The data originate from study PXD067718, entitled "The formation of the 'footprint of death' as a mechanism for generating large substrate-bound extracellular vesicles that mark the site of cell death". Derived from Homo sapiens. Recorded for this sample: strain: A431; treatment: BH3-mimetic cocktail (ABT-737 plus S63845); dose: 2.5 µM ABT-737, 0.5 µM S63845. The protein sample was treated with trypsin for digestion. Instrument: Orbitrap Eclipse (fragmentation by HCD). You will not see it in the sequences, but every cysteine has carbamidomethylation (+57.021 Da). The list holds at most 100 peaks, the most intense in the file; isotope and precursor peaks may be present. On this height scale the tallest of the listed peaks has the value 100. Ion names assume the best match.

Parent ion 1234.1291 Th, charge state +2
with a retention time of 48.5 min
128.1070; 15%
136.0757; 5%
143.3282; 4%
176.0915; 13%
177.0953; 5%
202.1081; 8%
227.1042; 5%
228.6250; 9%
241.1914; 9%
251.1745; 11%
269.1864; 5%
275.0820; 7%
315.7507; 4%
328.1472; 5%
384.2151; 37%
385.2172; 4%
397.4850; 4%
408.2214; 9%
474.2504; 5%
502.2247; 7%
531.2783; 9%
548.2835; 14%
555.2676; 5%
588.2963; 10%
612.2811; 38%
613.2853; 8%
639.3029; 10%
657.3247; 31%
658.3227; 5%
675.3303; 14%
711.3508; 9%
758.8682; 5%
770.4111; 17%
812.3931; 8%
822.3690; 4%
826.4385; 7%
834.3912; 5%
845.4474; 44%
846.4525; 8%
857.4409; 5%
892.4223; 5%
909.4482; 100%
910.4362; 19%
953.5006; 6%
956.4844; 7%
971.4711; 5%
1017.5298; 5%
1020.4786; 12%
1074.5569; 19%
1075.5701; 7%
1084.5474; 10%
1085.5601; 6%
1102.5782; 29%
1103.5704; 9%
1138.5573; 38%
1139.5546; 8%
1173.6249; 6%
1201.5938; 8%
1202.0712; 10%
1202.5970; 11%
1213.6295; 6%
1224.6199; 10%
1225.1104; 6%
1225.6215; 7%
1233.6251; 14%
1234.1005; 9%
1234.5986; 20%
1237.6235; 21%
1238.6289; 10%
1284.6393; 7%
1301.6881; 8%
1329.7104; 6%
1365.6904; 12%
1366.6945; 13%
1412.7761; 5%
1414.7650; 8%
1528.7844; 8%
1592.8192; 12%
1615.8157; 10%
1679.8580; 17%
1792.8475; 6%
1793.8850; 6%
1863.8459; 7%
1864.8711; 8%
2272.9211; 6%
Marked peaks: 128.1070 (a1) | 241.1914 (a2) | 251.1745 (b2-18) | 269.1864 (b2) | 384.2151 (b3) | 385.2172 (b3 13C) | 408.2214 (y3) | 531.2783 (b4) | 548.2835 (y5-64) | 555.2676 (y4) | 588.2963 (b5) | 612.2811 (y5) | 613.2853 (y5 13C) | 657.3247 (b6-18) | 658.3227 (b6-18 13C) | 675.3303 (b6) | 711.3508 (y6) | 770.4111 (b7-18) | 812.3931 (y7) | 845.4474 (y8-64) | 846.4525 (y8-64 13C) | 857.4409 (b8-18) | 892.4223 (y8-17) | 909.4482 (y8) | 971.4711 (b9-18) | 1020.4786 (y9-17) | 1074.5569 (y10-64) | 1084.5474 (b10-18) | 1085.5601 (b10-18 13C) | 1102.5782 (b10) | 1138.5573 (y10) | 1139.5546 (y10 13C) | 1173.6249 (y11-64) | 1213.6295 (b11-17) | 1237.6235 (y11) | 1238.6289 (y11 13C) | 1301.6881 (y12-64) | 1329.7104 (b12) | 1365.6904 (y12) | 1366.6945 (y12 13C) | 1414.7650 (y13-64) | 1592.8192 (y14) | 1679.8580 (y15)
Proposed peptide: [Acetyl]-LLDFGSLSNLQVTQPTVGM[Oxidation]NFK
Confidence: 90%
Chemical formula: C110H175N27O35S; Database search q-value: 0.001; From protein: Small ribosomal subunit protein eS17 (RPS17, P08708); Protein's organism: Homo sapiens; Order not fixed by the main ion series: L1-L2, N9-L10, T13-Q14, N20-K22